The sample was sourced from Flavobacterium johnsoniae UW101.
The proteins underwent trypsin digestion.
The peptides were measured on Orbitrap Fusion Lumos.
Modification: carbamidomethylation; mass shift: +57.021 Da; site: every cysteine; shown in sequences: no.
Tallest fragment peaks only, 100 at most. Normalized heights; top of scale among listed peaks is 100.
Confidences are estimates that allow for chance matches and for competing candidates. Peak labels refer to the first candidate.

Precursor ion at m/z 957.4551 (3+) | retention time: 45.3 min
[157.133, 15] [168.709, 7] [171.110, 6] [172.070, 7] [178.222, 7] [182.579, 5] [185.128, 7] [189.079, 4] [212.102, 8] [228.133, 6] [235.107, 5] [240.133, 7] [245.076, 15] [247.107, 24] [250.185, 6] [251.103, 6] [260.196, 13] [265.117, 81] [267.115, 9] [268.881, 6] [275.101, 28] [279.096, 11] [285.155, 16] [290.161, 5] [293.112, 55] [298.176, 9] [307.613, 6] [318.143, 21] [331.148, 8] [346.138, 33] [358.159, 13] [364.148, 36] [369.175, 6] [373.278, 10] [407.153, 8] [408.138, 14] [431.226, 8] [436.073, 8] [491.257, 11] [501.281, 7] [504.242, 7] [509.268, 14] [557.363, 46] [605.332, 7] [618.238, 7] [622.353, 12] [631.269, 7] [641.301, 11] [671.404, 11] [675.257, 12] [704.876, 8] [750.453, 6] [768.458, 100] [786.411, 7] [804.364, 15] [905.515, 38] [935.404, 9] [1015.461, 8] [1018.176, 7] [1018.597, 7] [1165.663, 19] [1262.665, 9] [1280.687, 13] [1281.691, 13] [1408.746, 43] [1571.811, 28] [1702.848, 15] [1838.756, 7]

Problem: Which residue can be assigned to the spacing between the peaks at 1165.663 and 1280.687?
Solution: Gap: 115.024 | Match: aspartate (D) | Residue mass: 115.027

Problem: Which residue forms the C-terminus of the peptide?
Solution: Lysine, symbol K.

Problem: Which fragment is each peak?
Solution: 157.133 = int. AI-CO; 171.110 = int. IG; 172.070 = int. GN; 185.128 = int. AI; 212.102 = int. PN; 228.133 = int. NL; 235.107 = int. YA; 245.076 = int. ED; 251.103 = int. DY-CO; 260.196 = y2; 265.117 = a2; 275.101 = b2-H2O; 279.096 = int. DY; 285.155 = int. IGN; 293.112 = b2; 298.176 = int. PSL; 346.138 = b3-H2O; 358.159 = int. LED; 364.148 = b3; 373.278 = y3; 407.153 = int. YGAD; 408.138 = int. EDY; 509.268 = int. PNPSL; 557.363 = y5; 622.353 = int. PNPSLL; 631.269 = b6-NH3; 671.404 = y6; 704.876 = y13++; 750.453 = y7-H2O; 768.458 = y7; 786.411 = y14++; 905.515 = y8; 1018.597 = y9; 1165.663 = y10; 1280.687 = y11; 1281.691 = y11 iso1; 1408.746 = y13; 1571.811 = y14; 1702.848 = y15

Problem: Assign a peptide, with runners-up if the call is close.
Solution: EYAIGNLEDYMYGADFLHPNPSLLK
Certainty: 0.99
Lower-ranked matches: none